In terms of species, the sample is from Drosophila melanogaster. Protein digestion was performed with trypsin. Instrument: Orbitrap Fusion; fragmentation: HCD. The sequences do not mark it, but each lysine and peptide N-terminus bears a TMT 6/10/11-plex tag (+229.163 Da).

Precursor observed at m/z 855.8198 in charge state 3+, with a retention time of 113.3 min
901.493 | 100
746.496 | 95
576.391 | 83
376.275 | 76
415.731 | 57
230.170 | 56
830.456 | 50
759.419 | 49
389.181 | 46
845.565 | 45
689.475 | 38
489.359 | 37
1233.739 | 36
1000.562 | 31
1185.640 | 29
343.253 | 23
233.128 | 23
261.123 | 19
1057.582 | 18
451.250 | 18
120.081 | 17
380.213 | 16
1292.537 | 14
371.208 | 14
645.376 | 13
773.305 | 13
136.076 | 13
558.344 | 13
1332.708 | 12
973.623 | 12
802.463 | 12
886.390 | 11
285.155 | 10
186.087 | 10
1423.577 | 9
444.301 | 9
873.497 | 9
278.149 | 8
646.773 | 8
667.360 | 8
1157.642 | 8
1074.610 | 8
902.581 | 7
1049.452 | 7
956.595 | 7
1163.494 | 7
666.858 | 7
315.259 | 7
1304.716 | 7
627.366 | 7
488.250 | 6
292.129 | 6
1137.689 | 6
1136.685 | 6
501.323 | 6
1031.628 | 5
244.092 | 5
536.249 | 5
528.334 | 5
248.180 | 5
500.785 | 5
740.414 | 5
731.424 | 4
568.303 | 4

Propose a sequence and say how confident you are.
ITGGSNAAVGQFPYQVGLSLK (firm)

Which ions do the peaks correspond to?
* 376.28 = y1
* 489.36 = y2
* 576.39 = y3
* 689.48 = y4
* 746.50 = y5
* 845.57 = y6
* 973.62 = y7
* 1136.69 = y8
* 1233.74 = y9
* 343.25 = b1
* 444.30 = b2
* 501.32 = b3
* 558.34 = b4
* 645.38 = b5
* 759.42 = b6
* 830.46 = b7
* 901.49 = b8
* 1000.56 = b9
* 1057.58 = b10
* 1185.64 = b11
* 1332.71 = b12
* 956.60 = y7-NH3
* 627.37 = b5-H2O
* 315.26 = a1
* 731.42 = a6
* 802.46 = a7
* 873.50 = a8
* 1157.64 = a11
* 1304.72 = a12
* 186.09 = internal-NA
* 233.13 = internal-PY-CO
* 261.12 = internal-PY
* 285.16 = internal-VGQ
* 292.13 = internal-YQ
* 389.18 = internal-PYQ
* 488.25 = internal-PYQV
* 536.25 = internal-QFPY
* 120.08 = immonium F
* 136.08 = immonium Y
* 230.17 = whole tag
* 1137.69 = y8 isotope

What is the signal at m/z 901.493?
m/z 901.493 is labelled b8, which refers to the first 8 residues (ITGGSNAA), charge 1+.